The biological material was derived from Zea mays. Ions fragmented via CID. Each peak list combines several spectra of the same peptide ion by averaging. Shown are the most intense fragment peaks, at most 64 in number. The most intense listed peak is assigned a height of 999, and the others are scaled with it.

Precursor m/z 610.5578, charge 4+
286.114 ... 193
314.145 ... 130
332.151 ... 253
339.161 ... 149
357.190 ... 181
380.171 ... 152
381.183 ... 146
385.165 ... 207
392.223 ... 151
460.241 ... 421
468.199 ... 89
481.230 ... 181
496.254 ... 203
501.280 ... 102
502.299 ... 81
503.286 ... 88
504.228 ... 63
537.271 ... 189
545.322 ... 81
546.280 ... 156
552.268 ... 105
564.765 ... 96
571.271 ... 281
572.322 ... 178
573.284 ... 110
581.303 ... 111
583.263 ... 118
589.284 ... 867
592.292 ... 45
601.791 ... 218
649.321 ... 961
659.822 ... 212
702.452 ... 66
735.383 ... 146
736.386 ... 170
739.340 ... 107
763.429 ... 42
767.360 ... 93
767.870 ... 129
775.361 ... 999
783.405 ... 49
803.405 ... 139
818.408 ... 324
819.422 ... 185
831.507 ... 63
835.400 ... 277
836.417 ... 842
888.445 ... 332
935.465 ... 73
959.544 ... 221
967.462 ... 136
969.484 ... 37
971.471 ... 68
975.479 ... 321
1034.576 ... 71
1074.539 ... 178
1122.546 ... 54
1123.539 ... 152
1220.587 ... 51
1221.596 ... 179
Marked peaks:
m/z 314.15: internal PFS-H2O
m/z 332.15: internal PFS
m/z 385.17: internal PGTE
m/z 460.24: y4
m/z 501.28: b4
m/z 537.27: b10-H2O++
m/z 546.28: b10++
m/z 571.27: y5-H2O
m/z 572.32: b5
m/z 589.28: y5
m/z 601.79: b11-H2O++
m/z 735.38: b6
m/z 767.36: b14-H2O++
m/z 767.87: b14-H2O++ isotope
m/z 775.36: y6
m/z 818.41: b7-H2O
m/z 819.42: b7-H2O isotope
m/z 836.42: b7
m/z 888.45: y7
m/z 975.48: y8
m/z 1122.55: y9
m/z 1220.59: b11
Best match: HILHAYTPGTEPFSLWEGLDR
Confidence: very high, 99%
Competing matches: none in contention
Molecular formula: C113H163N29O32
Calculated mass: 2438.2019 Da
Matched intensity: 54%
Residues the ladder does not order: H1-H4, P8-T10, G18-R21